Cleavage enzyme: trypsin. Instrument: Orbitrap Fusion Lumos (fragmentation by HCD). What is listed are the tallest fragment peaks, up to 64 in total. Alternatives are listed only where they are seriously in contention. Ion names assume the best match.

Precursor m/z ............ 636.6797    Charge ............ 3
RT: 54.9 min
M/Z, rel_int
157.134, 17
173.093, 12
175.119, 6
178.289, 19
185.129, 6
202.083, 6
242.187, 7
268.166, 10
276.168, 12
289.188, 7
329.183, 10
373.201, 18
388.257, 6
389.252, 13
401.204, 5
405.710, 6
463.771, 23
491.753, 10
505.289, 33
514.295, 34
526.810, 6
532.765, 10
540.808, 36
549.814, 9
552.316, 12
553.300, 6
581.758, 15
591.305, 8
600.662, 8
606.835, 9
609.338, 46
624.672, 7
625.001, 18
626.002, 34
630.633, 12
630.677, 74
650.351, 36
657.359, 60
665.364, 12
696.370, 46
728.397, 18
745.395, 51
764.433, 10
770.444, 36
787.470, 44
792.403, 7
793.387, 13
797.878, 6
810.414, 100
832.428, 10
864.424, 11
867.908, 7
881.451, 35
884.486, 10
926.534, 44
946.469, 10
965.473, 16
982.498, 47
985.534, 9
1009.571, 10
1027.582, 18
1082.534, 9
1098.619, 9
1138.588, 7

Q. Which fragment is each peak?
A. 157.134 -> int LA-CO | 173.093 -> int TA | 175.119 -> y1 | 185.129 -> int LA | 202.083 -> int NS | 276.168 -> y2 | 329.183 -> b7++ | 389.252 -> y3 | 401.204 -> int LADT | 405.710 -> y7++ | 463.771 -> b9++ | 491.753 -> y9++ | 505.289 -> b10-H2O++ | 514.295 -> b10++ | 540.808 -> b11-H2O++ | 549.814 -> b11++ | 552.316 -> y4 | 606.835 -> b12++ | 609.338 -> y5 | 630.677 -> p-H2O+++ | 650.351 -> b13++ | 657.359 -> b7 | 696.370 -> y6 | 770.444 -> b8 | 792.403 -> y7-H2O | 793.387 -> y7-NH3 | 810.414 -> y7 | 864.424 -> y8-NH3 | 881.451 -> y8 | 926.534 -> b9 | 965.473 -> y9-NH3 | 982.498 -> y9 | 1009.571 -> b10-H2O | 1027.582 -> b10 | 1098.619 -> b11 | 1138.588 -> y10

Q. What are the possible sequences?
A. KGLADTALK(+27.99)TANSGYLTR
Match probability: 90%

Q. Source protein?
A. DNA-directed RNA polymerase subunit beta' (rpoC, P0A8T8), residues 781 to 798.

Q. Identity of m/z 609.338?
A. The peak at m/z 609.338 is y5: the last 5 residues (GYLTR), charge 1+.